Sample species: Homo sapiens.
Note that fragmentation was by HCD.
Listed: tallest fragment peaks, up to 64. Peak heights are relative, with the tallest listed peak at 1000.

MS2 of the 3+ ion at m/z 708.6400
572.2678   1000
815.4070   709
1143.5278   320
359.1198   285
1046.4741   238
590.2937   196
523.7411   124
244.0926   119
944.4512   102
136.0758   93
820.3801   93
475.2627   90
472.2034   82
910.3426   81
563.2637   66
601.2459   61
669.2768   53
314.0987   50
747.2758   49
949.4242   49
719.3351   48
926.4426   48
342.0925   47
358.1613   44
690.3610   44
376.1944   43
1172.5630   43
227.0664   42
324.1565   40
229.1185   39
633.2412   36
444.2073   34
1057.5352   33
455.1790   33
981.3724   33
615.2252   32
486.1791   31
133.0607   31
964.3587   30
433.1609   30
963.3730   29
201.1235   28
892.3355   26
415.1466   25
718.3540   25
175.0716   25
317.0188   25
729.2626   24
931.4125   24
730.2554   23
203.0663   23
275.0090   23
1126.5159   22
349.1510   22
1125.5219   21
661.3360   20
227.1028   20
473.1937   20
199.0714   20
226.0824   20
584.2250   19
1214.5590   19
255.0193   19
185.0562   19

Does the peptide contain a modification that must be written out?
Modifications to report: none.

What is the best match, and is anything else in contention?
DSETAENYAPPETEDVSNR
Match confidence: 99%
Alternatives: none in contention

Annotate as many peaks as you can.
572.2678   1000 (y10 2+)
815.4070   709 (?)
1143.5278   320 (y10)
359.1198   285 (?)
1046.4741   238 (y9)
590.2937   196 (y5)
523.7411   124 (y9 2+)
244.0926   119 (int(EN))
944.4512   102 (?)
136.0758   93 (immonium Y)
820.3801   93 (y7)
475.2627   90 (y4)
472.2034   82 (?)
910.3426   81 (b8)
563.2637   66 (y10-H2O 2+)
601.2459   61 (?)
669.2768   53 (int(PPETED))
314.0987   50 (b3-H2O)
747.2758   49 (b7)
949.4242   49 (y8)
719.3351   48 (y6)
926.4426   48 (?)
342.0925   47 (?)
358.1613   44 (?)
690.3610   44 (?)
376.1944   43 (y3)
1172.5630   43 (?)
227.0664   42 (?)
324.1565   40 (int(PPE))
229.1185   39 (?)
633.2412   36 (b6)
444.2073   34 (?)
1057.5352   33 (?)
455.1790   33 (?)
981.3724   33 (b9)
615.2252   32 (b6-H2O)
486.1791   31 (b5-H2O)
133.0607   31 (?)
964.3587   30 (b9-NH3)
433.1609   30 (b4)
963.3730   29 (b9-H2O)
201.1235   28 (?)
892.3355   26 (b8-H2O)
415.1466   25 (b4-H2O)
718.3540   25 (?)
175.0716   25 (a2)
317.0188   25 (?)
729.2626   24 (b7-H2O)
931.4125   24 (y8-H2O)
730.2554   23 (b7-NH3)
203.0663   23 (b2)
275.0090   23 (?)
1126.5159   22 (y10-H2O M+1)
349.1510   22 (int(NYA))
1125.5219   21 (y10-H2O)
661.3360   20 (?)
227.1028   20 (int(PE))
473.1937   20 (?)
199.0714   20 (?)
226.0824   20 (int(EN-H2O))
584.2250   19 (?)
1214.5590   19 (y11)
255.0193   19 (?)
185.0562   19 (b2-H2O)